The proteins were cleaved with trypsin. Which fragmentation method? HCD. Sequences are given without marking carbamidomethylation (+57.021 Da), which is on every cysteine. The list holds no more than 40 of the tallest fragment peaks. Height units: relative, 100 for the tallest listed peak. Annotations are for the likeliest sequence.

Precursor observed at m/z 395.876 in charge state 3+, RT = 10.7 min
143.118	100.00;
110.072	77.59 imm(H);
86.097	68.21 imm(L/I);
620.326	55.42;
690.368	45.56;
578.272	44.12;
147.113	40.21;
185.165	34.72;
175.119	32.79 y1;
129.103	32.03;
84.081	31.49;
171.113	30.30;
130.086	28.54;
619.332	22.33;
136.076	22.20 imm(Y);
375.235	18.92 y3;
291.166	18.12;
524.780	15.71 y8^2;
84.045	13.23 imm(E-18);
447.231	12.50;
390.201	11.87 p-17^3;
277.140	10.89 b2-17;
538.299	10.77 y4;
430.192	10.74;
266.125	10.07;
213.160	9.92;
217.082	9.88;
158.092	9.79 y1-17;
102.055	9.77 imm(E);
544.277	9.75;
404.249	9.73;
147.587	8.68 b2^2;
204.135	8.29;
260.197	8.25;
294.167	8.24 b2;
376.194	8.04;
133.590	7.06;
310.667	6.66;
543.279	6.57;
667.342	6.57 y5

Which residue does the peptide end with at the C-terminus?
Residue: arginine (R).

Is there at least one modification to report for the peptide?
None to report.

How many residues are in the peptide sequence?
It has 9 residues.

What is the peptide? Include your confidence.
HRPQEYSIR, probability 0.99

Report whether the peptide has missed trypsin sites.
None were missed.

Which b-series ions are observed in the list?
b2.